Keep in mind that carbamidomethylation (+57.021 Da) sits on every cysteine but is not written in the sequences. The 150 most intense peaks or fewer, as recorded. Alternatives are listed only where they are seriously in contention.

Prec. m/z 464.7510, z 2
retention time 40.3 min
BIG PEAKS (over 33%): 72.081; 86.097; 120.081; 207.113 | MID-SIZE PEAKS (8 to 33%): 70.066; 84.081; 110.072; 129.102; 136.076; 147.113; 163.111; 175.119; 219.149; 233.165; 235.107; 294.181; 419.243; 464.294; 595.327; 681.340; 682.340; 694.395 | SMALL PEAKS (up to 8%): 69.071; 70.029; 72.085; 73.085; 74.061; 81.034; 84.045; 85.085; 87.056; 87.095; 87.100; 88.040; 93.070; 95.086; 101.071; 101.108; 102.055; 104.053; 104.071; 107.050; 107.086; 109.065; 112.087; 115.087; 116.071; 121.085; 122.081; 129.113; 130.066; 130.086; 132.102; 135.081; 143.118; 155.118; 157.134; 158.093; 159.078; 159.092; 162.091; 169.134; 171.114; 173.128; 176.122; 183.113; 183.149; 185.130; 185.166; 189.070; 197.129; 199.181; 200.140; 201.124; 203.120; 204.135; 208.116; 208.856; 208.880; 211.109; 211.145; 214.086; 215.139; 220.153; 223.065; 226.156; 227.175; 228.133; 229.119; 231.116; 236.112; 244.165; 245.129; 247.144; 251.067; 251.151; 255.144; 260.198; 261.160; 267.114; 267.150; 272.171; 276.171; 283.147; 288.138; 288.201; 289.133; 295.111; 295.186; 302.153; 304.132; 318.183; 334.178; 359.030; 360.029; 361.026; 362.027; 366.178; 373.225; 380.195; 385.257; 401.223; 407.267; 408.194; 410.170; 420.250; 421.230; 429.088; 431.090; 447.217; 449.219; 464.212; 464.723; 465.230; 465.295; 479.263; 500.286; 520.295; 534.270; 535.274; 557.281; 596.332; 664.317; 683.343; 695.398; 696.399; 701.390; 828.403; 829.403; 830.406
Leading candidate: SFVMGLFK, probability 0.99
Formula: C45H69N9O10S
Error: -1.5 ppm
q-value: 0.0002
Peak identities: {"72.081": "imm V", "73.085": "imm V isotope", "84.081": "imm K-17", "85.085": "imm K-17 isotope", "86.097": "imm L/I", "87.100": "imm L/I isotope", "101.108": "imm K", "104.053": "imm M", "120.081": "imm F", "121.085": "imm F isotope", "129.102": "y1-18", "130.086": "y1-17", "143.118": "internal-GL-28", "147.113": "y1", "171.114": "internal-GL", "189.070": "internal-MG", "203.120": "internal-VM-28", "207.113": "a2", "208.116": "a2 isotope", "219.149": "internal-FV-28", "220.153": "internal-FV-28 isotope", "231.116": "internal-VM", "233.165": "internal-LF-28", "235.107": "b2", "236.112": "b2 isotope", "247.144": "internal-FV", "261.160": "internal-LF", "276.171": "y2-18", "288.138": "internal-VMG", "294.181": "y2", "295.186": "y2 isotope", "302.153": "internal-MGL", "318.183": "internal-GLF", "334.178": "b3", "401.223": "internal-VMGL", "407.267": "y3", "449.219": "internal-MGLF", "595.327": "y5", "596.332": "y5 isotope", "694.395": "y6", "695.398": "y6 isotope", "696.399": "y6 2nd isotope"}

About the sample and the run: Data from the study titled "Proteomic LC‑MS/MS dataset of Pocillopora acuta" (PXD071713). Organism(s): Pocillopora acuta. Proteins were proteolysed with trypsin. Instrument = Q Exactive HF; fragmentation = HCD.